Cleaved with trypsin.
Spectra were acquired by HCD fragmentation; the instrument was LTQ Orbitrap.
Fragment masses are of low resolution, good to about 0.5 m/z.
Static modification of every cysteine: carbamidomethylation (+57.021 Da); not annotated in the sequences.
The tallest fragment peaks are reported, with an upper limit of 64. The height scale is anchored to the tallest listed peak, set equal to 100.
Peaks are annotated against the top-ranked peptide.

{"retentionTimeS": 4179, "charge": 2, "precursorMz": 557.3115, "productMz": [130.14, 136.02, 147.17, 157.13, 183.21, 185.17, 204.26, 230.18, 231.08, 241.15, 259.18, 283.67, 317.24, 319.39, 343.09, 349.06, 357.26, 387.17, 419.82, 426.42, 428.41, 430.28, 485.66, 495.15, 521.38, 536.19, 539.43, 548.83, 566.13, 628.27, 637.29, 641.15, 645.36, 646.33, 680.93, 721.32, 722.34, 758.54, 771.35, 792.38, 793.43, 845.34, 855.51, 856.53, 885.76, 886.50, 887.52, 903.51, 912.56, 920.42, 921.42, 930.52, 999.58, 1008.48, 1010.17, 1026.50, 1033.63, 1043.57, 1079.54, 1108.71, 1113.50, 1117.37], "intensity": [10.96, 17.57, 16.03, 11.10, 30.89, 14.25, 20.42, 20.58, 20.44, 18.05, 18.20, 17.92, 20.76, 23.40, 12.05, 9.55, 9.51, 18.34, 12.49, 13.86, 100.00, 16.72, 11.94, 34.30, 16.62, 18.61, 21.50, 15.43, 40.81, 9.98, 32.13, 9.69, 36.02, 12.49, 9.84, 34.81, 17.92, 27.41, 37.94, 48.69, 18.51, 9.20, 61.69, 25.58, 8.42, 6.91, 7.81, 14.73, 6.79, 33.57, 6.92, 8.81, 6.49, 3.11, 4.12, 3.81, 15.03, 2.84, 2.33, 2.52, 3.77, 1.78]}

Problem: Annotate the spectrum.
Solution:
mz,ion
147.17,y1
204.26,y2
317.24,y3
430.28,y4
645.36,y6
758.54,y7
855.51,y8
428.41,y8(2+)
259.18,b2
130.14,y1-NH3
241.15,b2-H2O
646.33,y6 13C
856.53,y8 13C

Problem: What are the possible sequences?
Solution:
1. EEPINTILGK (99%)

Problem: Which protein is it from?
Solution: DDB1- and CUL4-associated factor 13 (dcaf13, Q803X4), residues 147 to 156.